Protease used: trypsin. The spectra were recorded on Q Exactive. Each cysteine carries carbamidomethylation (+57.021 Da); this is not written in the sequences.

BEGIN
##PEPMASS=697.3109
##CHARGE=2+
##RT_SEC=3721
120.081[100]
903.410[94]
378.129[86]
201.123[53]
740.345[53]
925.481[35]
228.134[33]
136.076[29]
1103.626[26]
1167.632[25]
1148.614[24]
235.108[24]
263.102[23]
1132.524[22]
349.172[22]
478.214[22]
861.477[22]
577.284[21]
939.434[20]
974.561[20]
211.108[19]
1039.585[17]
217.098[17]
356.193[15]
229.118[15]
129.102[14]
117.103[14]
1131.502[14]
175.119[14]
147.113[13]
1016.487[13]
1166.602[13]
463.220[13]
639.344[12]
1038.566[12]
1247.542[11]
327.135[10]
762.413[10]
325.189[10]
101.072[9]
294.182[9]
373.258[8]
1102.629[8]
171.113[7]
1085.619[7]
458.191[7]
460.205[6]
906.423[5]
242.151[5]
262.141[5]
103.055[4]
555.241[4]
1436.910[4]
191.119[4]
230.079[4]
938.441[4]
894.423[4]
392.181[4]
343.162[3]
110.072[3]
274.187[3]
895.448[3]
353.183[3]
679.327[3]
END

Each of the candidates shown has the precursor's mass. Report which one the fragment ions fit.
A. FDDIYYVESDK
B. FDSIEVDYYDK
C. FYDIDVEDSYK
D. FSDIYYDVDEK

FDDIYYVESDK, choice A. Matched b and y ion counts: 10 for A, 5 for B, 2 for C and 3 for D.

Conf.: firm, 99%
Peak identities:
imm. F 120.081
y1-H2O 129.102
imm. Y 136.076
y1 147.113
int DI-CO 201.123
int DI 229.118
a2 235.108
y2 262.141
b2 263.102
int YY 327.135
y3 349.172
b3 378.129
int DIY 392.181
y4-H2O 460.205
y4 478.214
int DIYY 555.241
y5 577.284
y6 740.345
y7 903.410
y8 1016.487
Probably co-isolated: VQQLYEM[Oxidation]IVVR/2 at m/z 697.38, with y1 175.119, b2 228.134, y2 274.187, b3 356.193, y3 373.258, y6 762.413, y7 925.481, y8 1038.566